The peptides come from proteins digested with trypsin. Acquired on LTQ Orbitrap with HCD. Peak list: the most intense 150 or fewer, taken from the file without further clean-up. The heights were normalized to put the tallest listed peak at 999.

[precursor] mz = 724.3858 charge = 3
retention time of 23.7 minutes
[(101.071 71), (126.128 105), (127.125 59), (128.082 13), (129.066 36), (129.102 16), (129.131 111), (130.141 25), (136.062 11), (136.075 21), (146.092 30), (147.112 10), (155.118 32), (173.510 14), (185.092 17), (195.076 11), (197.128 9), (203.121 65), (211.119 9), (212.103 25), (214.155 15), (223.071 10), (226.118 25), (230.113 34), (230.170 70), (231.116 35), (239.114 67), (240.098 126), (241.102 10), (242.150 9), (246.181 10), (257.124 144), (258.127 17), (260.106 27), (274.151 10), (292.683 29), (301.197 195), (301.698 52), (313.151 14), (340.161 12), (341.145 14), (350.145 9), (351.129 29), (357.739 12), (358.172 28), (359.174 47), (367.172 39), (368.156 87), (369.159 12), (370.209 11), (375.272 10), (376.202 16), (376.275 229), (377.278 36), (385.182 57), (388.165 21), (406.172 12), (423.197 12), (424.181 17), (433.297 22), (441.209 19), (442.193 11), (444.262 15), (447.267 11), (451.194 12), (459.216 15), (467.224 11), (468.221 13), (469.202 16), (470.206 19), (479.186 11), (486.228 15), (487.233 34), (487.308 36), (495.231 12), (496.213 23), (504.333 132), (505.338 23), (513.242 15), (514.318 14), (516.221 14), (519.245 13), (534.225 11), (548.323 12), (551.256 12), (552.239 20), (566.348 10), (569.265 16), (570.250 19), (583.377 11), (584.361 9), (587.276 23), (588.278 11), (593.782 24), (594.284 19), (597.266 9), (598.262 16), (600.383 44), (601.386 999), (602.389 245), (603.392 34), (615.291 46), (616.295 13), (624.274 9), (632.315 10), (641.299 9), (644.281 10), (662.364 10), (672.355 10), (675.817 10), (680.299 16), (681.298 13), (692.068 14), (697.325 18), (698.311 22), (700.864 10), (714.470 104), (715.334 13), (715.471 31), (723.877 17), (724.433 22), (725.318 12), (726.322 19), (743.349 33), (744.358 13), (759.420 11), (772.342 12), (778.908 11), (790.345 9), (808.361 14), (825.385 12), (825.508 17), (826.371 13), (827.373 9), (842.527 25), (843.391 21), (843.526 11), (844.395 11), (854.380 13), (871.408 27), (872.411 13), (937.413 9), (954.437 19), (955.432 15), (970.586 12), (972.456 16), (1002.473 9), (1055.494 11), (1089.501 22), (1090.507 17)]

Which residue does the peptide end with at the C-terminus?
Lysine (K)

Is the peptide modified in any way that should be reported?
Yes. Present: a TMT 6/10/11-plex tag on K16.

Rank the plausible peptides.
1. VMQQQQQTTQQQLPQK[TMT6plex], very high

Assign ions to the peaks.
601.386 (y(3)), 602.389 (y(3)+i), 376.275 (y(1)), 301.197 (y(3)²⁺), 257.124 (internal-QQ), 504.333 (y(2)), 129.131 (reporter ion), 126.128 (reporter ion), 714.470 (y(4)), 101.071 (Q immonium), 230.170 (tag ion), 203.121 (a(2)), 127.125 (reporter ion), 385.182 (internal-QQQ), 301.698 (y(3)²⁺+i), 359.174 (b(3)), 615.291 (b(5)), 487.308 (y(2)-NH3), 377.278 (y(1)+i), 231.116 (b(2)), 230.113 (internal-QT), 487.233 (b(4)), 603.392 (y(3)+2i), 743.349 (b(6)), 715.471 (y(4)+i), 292.683 (y(3)-NH3²⁺), 358.172 (internal-QQT), 260.106 (internal-MQ), 871.408 (b(7)), 842.527 (y(5)), 212.103 (internal-QT-H2O), 130.141 (reporter ion), 226.118 (internal-PQ), 505.338 (y(2)+i), 388.165 (internal-MQQ), 954.437 (b(8)-H2O), 470.206 (b(4)-NH3), 726.322 (b(6)-NH3), 258.127 (internal-QQ+i), 825.508 (y(5)-NH3), 598.262 (b(5)-NH3), 972.456 (b(8)), 214.155 (internal-QL-CO), 459.216 (internal-QQTT), 955.432 (b(8)-H2O+i), 486.228 (internal-QQQT), 513.242 (internal-QQQQ), 516.221 (internal-MQQQ), 616.295 (b(5)+i), 744.358 (b(6)+i), 872.411 (b(7)+i), 854.380 (b(7)-NH3), 357.739 (y(4)²⁺), 970.586 (y(6)), 340.161 (internal-QQT-H2O), 370.209 (internal-QQL), 583.377 (y(3)-H2O), 1055.494 (b(9)-H2O), 843.526 (y(5)+i), 242.150 (internal-QL), 584.361 (y(3)-NH3)

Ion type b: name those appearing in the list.
b2, b3, b4, b5, b6, b7 and b8.

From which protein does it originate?
Splicing factor 3A subunit 1 (SF3A1, Q15459), residues 116 to 131.

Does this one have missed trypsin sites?
None present.